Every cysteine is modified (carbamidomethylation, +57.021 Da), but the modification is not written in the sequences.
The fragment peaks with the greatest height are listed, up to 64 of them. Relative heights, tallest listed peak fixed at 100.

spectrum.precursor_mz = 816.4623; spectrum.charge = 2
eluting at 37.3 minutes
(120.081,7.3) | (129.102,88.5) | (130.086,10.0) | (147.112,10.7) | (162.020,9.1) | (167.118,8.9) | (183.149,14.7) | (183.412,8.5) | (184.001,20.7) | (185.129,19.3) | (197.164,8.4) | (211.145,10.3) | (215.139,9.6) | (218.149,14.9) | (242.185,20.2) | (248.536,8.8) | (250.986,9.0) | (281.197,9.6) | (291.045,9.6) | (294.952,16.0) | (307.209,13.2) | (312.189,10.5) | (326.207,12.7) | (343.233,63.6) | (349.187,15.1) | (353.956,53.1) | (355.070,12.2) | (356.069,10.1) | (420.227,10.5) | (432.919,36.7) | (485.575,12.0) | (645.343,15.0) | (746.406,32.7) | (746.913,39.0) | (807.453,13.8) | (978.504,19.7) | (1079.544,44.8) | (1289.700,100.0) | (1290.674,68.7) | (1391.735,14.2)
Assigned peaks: 147.112: y1+, 218.149: y2+, 349.187: y3+, 420.227: y4+, 978.504: y9+, 1079.544: y10+, 1289.700: y12+, 645.343: y12++, 242.185: b2+, 343.233: b3+, 129.102: y1-H2O+, 130.086: y1-NH3+, 326.207: b3-NH3+, 807.453: p-H2O++, 312.189: internal LTP
Possible identities:
- KLTPITYPQGLAMAK	0.99
Calculated mass: 1630.9116 Da
Precursor mass error: -1.0 ppm
Backbone bonds with an ion: 8 of 14

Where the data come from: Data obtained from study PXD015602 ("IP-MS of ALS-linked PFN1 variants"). Sample origin: Homo sapiens. For digestion, trypsin was used. For these measurements the instrument was Q Exactive and fragmentation was done by HCD.